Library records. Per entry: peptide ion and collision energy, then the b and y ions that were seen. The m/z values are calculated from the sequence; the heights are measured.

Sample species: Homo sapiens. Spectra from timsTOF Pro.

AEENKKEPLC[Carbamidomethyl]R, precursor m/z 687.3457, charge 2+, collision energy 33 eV
201.0870 63% b2; 330.1296 100% b3; 545.2864 82% y4; 674.3290 49% y5; 802.4240 22% y6
829.4050 98% b7; 926.4578 20% b8; 930.5189 47% y7

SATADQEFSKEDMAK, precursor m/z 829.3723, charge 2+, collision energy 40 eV
260.1241 72% b3; 331.1612 64% b4; 349.1904 82% y3; 446.1881 56% b5; 464.2173 100% y4
574.2467 17% b6; 593.2599 96% y5; 703.2893 56% b7; 721.3549 41% y6; 808.3869 51% y7
850.3577 29% b8; 955.4553 76% y8; 1084.4979 31% y9; 1194.5273 62% b11; 1212.5565 26% y10
1327.5835 27% y11; 1511.6318 31% b14

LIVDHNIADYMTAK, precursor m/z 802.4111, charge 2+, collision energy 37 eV
227.1754 57% b2; 319.1976 38% y3; 326.2438 27% b3; 441.2708 23% b4; 450.2381 23% y4
578.3297 100% b5; 613.3014 63% y5; 692.3726 40% b6; 728.3284 24% y6; 799.3655 39% y7
805.4567 58% b7; 876.4938 28% b8; 912.4495 32% y8; 991.5208 33% b9; 1026.4924 50% y9
1154.5841 12% b10; 1163.5514 21% y10; 1278.5784 13% y11; 1285.6245 27% b11; 1377.6467 24% y12

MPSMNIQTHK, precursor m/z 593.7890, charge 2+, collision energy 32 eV
229.1005 31% b2; 284.1717 78% y2; 316.1326 35% b3; 385.2194 35% y3; 447.1730 49% b4
513.2780 48% y4; 561.2159 36% b5; 626.3621 48% y5; 674.3000 36% b6; 740.4050 100% y6
802.3586 69% b7; 871.4454 68% y7; 903.4063 14% b8; 958.4775 65% y8; 1055.5303 28% y9

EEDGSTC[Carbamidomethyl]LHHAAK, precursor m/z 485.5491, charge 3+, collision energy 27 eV
289.1870 57% y3; 418.7134 70% y7^2; 426.2459 66% y4; 469.2373 100% y8^2; 512.7533 46% y9^2
541.2640 27% y10^2; 563.3049 51% y5; 598.7775 75% y11^2; 663.2988 81% y12^2; 676.3889 25% y6
836.4196 42% y7; 937.4672 46% y8; 1024.4993 24% y9

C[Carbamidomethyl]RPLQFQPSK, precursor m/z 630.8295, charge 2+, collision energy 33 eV
234.1448 84% y2; 317.1390 16% b2; 331.1976 56% y3; 527.2759 17% b4; 606.3246 34% y5
655.3345 100% b5; 802.4028 61% b6; 930.4614 89% b7; 944.5200 41% y8; 1114.5463 16% b9

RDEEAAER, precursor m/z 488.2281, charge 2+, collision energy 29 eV
272.1353 73% b2; 304.1616 46% y2; 375.1987 100% y3; 401.1779 96% b3; 575.2784 68% y5
601.2576 14% b5; 672.2947 55% b6; 704.3210 54% y6; 801.3373 46% b7; 819.3479 57% y7

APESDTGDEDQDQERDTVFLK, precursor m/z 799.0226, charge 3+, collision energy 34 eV
298.1397 47% b3; 385.1718 29% b4; 407.2653 26% y3; 500.1987 30% b5; 506.3337 35% y4
568.3090 44% y9^2; 601.2464 68% b6; 607.3813 35% y5; 658.2679 25% b7; 811.8865 100% y13^2
948.4345 58% y16^2; 994.9012 10% b18^2; 1049.4640 32% y18^2; 1068.4354 13% b19^2; 1113.9854 87% y19^2
1124.9774 28% b20^2; 1260.4498 32% b12